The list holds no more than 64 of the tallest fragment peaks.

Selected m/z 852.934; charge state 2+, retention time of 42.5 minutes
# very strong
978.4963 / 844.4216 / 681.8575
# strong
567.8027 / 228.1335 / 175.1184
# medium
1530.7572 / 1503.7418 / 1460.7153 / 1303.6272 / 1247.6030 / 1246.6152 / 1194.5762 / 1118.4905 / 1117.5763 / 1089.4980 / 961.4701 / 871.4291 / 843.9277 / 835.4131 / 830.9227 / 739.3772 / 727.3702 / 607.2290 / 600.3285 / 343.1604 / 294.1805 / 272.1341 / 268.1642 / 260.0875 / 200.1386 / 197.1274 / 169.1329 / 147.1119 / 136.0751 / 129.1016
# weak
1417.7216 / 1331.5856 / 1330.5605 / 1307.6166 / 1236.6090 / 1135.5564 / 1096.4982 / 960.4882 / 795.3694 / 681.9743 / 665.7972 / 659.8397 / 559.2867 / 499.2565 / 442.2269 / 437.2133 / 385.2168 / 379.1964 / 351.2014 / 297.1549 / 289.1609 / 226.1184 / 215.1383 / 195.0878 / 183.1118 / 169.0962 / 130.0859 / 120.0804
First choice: NLDVERPTYTNLNR - 99%
Modified residues: none; Molecular formula: C72H117N23O25; Cleavages seen: 8 of 13; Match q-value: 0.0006; Protein match: Tubulin alpha chain (PANT1444_LOCUS2143, A0A7S0E048); Location: 216-229; Organism: Phaeocystis antarctica; Measured neutral mass: 1703.853 Da
Ion assignments: 136.0751 = imm(Y), 175.1184 = y1, 200.1386 = a2, 228.1335 = b2, 272.1341 = y2-NH3, 289.1609 = y2, 343.1604 = b3, 385.2168 = y3-NH3, 442.2269 = b4, 499.2565 = y4-NH3, 559.2867 = y9-NH3(2+), 567.8027 = y9(2+), 681.8575 = y11(2+), 727.3702 = b6, 739.3772 = y12(2+), 843.9277 = prec-H2O(2+), 844.4216 = prec-NH3(2+), 960.4882 = y8-H2O, 961.4701 = y8-NH3, 978.4963 = y8, 1117.5763 = y9-NH3, 1246.6152 = y10-NH3, 1303.6272 = b11, 1460.7153 = y12-NH3, 1530.7572 = b13

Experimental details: Sample source (organism): Phaeocystis antarctica. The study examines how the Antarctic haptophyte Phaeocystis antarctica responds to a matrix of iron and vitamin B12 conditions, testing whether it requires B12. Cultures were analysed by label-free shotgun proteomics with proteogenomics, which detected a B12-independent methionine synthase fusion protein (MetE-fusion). The digesting enzyme was trypsin. Mass spectrometer: Q Exactive.